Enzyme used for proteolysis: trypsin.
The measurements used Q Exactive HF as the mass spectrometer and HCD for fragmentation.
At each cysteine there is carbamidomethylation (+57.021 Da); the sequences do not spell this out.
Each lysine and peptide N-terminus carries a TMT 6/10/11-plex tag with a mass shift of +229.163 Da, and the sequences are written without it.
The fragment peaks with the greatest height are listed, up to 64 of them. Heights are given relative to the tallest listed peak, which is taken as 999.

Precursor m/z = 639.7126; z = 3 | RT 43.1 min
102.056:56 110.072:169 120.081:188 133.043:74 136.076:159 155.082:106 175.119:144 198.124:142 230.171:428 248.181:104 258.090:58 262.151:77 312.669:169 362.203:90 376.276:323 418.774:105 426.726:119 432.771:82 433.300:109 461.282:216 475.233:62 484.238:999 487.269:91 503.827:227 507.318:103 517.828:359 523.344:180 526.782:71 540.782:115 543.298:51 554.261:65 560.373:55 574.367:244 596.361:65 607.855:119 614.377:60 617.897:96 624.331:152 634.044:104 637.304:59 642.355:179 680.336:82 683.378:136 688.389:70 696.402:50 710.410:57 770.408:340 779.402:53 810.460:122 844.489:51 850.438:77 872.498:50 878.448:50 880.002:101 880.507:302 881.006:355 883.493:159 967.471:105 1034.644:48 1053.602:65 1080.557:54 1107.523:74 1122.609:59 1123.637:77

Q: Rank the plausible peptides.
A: KNYGLLSCFK
Confidence: very strong

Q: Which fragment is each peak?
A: immonium F 120.081, immonium C(cam) 133.043, immonium Y 136.076, cleaved tag 230.171, y1 376.276, b3++ 432.771, b4++ 461.282, b5++ 517.828, y2 523.344, b6++ 574.367, prec-NH3+++ 634.044, y3 683.378, y4 770.408, y5 883.493, b5 1034.644, y7 1053.602

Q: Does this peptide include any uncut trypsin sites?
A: The enzyme failed to cut after K1, giving a count of 1.

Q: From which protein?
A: Somatotropin (Gh1, P01244), residues 182 to 191.

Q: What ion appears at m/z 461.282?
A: The peak at m/z 461.282 comes from b4++, that is, the first 4 residues (KNYG), charge 2+.

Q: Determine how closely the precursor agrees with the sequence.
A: m/z calculated: 639.7127. Resulting error: -0.1 ppm.